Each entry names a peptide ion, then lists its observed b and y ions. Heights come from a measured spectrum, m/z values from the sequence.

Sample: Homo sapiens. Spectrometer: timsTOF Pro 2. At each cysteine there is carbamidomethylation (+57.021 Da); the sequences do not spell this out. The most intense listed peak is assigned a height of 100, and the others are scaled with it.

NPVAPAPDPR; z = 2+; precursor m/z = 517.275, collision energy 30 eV
212.103 27 b(2)
272.172 96 y(2)
311.171 58 b(3)
382.208 29 b(4)
484.251 40 y(4)
550.298 22 b(6)
555.289 14 y(5)
652.341 100 y(6)
723.378 52 y(7)
762.378 33 b(8)
822.447 27 y(8)

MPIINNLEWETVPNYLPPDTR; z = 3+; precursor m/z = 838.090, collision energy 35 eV
293.153 100 y(5)++
536.775 92 y(9)++
585.299 92 y(5)
698.383 35 y(6)
796.439 14 b(7)
861.446 15 y(7)
925.481 14 b(8)

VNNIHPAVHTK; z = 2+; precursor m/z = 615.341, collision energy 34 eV
214.119 100 b(2)
248.160 63 y(2)
328.162 73 b(3)
385.219 84 y(3)
441.246 28 b(4)
484.288 31 y(4)
555.325 37 y(5)
578.305 15 b(5)
652.378 16 y(6)
746.394 13 b(7)
789.437 13 y(7)
845.463 15 b(8)
902.521 13 y(8)
982.522 29 b(9)
1016.564 28 y(9)
1130.607 48 y(10)

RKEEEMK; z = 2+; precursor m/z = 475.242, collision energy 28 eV
278.153 52 y(2)
285.203 30 b(2)
407.196 49 y(3)
414.246 55 b(3)
543.289 24 b(4)
665.281 49 y(5)
672.331 100 b(5)
793.376 40 y(6)
803.372 49 b(6)

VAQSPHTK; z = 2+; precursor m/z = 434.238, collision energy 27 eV
385.219 100 y(3)
482.272 23 y(4)
569.304 86 y(5)
697.363 38 y(6)
768.400 50 y(7)

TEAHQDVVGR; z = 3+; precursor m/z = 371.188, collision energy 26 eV
331.209 36 y(3)
405.714 39 y(7)++
430.277 59 y(4)
505.754 55 y(9)++
545.304 45 y(5)
673.363 100 y(6)
682.279 9 b(6)
810.422 25 y(7)